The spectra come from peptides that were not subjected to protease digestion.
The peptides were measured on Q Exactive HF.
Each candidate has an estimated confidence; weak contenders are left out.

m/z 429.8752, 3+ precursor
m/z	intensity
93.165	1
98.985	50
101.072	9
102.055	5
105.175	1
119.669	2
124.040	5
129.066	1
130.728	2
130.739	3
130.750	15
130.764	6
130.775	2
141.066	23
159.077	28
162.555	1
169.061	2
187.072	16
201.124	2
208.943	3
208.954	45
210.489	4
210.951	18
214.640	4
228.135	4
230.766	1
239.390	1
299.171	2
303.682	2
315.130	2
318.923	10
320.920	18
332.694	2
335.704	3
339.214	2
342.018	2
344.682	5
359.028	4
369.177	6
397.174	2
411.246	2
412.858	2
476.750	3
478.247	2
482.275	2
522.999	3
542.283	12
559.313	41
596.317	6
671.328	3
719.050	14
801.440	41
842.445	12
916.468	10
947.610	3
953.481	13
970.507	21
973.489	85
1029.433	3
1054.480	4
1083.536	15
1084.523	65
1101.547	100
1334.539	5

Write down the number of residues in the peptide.
Residues: 11.

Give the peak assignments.
m/z 559.31: y4
m/z 344.68: y5^2 +E
m/z 801.44: y6 +I
m/z 916.47: y7 +D
m/z 973.49: y8 +G
m/z 1101.55: y9 +Q
m/z 187.07: b2 +GE
m/z 315.13: b3 +Q
m/z 542.28: y4-NH3
m/z 671.33: y5-NH3
m/z 478.25: y8-H2O^2
m/z 1083.54: y9-H2O
m/z 1084.52: y9-NH3
m/z 169.06: b2-H2O
m/z 159.08: a2
m/z 101.07: imm(Q)
m/z 102.06: imm(E)

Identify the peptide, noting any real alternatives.
GEQGDIEPRRM
Est. probability: 0.99
Also possible: none

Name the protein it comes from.
Ras GTPase-activating protein-binding protein 1 (G3BP1, Q13283), residues 323 to 333.